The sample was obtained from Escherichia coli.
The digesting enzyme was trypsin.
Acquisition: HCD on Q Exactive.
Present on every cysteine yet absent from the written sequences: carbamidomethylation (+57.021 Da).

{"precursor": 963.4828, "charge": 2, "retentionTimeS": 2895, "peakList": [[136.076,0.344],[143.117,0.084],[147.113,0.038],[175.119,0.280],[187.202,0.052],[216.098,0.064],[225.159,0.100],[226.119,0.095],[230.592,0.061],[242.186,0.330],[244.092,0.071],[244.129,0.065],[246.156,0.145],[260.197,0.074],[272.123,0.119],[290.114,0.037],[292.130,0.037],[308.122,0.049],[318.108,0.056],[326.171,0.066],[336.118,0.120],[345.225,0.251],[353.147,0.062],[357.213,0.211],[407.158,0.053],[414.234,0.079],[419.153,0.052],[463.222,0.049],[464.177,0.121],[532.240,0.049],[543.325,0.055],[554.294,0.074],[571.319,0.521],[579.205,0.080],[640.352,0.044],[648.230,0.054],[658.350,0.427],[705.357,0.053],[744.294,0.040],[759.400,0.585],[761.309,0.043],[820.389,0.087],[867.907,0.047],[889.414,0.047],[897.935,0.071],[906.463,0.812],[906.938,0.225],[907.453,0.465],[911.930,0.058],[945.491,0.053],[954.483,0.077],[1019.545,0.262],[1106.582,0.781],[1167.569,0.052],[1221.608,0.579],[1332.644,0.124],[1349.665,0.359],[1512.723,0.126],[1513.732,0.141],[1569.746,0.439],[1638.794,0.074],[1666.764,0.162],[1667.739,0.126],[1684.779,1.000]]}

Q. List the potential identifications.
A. LKN[+0.9840]GYQDSLFTSPEVAR, 99%

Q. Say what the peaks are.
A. immonium Y 136.076; y1 175.119; int QD-CO 216.098; b2-NH3 225.159; b2 242.186; int QD 244.092; int KN[+0.9840] 244.129; y2 246.156; int YQ 292.130; int PEV 326.171; int N[+0.9840]GY 336.118; y3 345.225; b3 357.213; int YQD 407.158; b4 414.234; int DSLF 463.222; int N[+0.9840]GYQ 464.177; y5-NH3 554.294; y5 571.319; y6 658.350; b6 705.357; y7 759.400; b7 820.389; b16-NH3++ 867.907; b8-H2O 889.414; y16-H2O++ 897.935; y8 906.463; y16++ 906.938; parent-H2O++ 954.483; y9 1019.545; y10 1106.582; b10 1167.569; y11 1221.608; y12-NH3 1332.644; y12 1349.665; y13 1512.723; y13 M+1 1513.732; y14 1569.746; y15-H2O 1666.764; y15-NH3 1667.739; y15 1684.779

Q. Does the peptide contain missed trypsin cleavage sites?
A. The chain stayed uncut after K2, which makes 1.

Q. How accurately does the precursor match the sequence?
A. The error is -1.0 ppm relative to the theoretical m/z of 963.4838.

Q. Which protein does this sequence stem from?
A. Glucose-1-phosphatase (agp, P19926), residues 265 to 281.

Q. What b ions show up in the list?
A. b2, b3, b4, b6, b7 and b10.